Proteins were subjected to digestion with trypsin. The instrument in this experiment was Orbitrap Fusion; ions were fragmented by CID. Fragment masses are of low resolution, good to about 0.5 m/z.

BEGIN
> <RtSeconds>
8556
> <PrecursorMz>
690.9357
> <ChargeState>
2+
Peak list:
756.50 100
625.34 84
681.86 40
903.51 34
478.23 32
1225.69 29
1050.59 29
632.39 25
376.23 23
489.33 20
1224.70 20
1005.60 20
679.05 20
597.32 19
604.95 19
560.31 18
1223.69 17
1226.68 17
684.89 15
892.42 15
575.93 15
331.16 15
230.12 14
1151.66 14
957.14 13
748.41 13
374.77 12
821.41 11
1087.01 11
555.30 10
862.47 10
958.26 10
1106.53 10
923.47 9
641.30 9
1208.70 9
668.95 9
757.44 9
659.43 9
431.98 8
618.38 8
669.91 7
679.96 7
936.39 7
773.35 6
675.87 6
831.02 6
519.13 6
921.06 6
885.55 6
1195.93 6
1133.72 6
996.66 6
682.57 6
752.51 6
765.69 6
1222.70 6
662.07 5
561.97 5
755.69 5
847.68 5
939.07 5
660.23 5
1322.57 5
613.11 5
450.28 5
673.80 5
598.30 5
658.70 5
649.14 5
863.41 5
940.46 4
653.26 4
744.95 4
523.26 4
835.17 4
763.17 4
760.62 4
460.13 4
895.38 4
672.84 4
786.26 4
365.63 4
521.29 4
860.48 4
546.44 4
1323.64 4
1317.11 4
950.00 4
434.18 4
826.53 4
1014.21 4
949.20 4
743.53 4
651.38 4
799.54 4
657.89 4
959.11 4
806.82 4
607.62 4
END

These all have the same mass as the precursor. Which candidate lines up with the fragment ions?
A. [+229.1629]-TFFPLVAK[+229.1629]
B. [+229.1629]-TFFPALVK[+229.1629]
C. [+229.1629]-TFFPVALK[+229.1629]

C = [+229.1629]-TFFPVALK[+229.1629]. b and y ions matched to peaks: 11 for A, 9 for B and 13 for C.

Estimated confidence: near certain
Matched peaks: 331.16 is b1 | 376.23 is y1 | 450.28 is a2 | 460.13 is b2-H2O | 478.23 is b2 | 489.33 is y2 | 560.31 is y3 | 597.32 is a3 | 625.34 is b3 | 659.43 is y4 | 660.23 is y4 M+1 | 681.86 is precursor-H2O 2+ | 756.50 is y5 | 757.44 is y5 M+1 | 821.41 is b5 | 885.55 is y6-H2O | 892.42 is b6 | 903.51 is y6 | 1005.60 is b7 | 1050.59 is y7